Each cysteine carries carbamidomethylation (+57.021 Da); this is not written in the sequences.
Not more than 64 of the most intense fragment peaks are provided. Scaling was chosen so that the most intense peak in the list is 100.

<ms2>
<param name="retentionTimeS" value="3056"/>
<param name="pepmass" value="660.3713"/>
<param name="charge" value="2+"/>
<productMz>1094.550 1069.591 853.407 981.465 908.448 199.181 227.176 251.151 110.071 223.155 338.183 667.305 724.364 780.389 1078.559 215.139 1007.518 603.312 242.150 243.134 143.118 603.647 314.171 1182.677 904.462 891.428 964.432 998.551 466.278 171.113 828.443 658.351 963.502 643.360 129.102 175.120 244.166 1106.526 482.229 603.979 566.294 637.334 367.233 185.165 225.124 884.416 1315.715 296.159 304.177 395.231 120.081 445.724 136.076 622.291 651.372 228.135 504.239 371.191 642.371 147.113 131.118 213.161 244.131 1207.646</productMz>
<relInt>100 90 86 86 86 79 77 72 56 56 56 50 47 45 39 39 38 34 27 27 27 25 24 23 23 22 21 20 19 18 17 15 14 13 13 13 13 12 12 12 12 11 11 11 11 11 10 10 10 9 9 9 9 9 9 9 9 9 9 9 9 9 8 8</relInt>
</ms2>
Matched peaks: 147.113: y1 +K, 828.443: y8, 998.551: y10 +GL, 1069.591: y11 +A, 1182.677: y12 +L, 251.151: b2 +HL, 129.102: y1-H2O, 244.131: y2-H2O, 304.177: b3-H2O, 223.155: a2, 651.372: p-H2O^2, 228.135: int GLG, 242.150: int LAG, 296.159: int EAI-H2O, 314.171: int EAI, 367.233: int LGLT[Dehydrated], 110.071: Imm-H
Assignment: HLAGLGLT[Dehydrated]EAIDK - 45% / HLAGLGLTEAID[Dehydrated]K - 25% / HLAGLGLTE[Dehydrated]AIDK - 15%
Protein: Serpin H1 (Serpinh1, P19324)
Position in protein: 319-331
Organism: Mus musculus

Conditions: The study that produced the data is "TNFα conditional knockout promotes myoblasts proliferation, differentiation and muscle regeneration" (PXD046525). The sample under study is from Mus musculus. Recorded for this sample: material: primary myoblasts; genotype: floxed control (Tnf flox); time: 2 days differentiation; extract: nuclear protein fraction. Proteins were cut into peptides with trypsin. These are HCD spectra acquired on Orbitrap Exploris 480.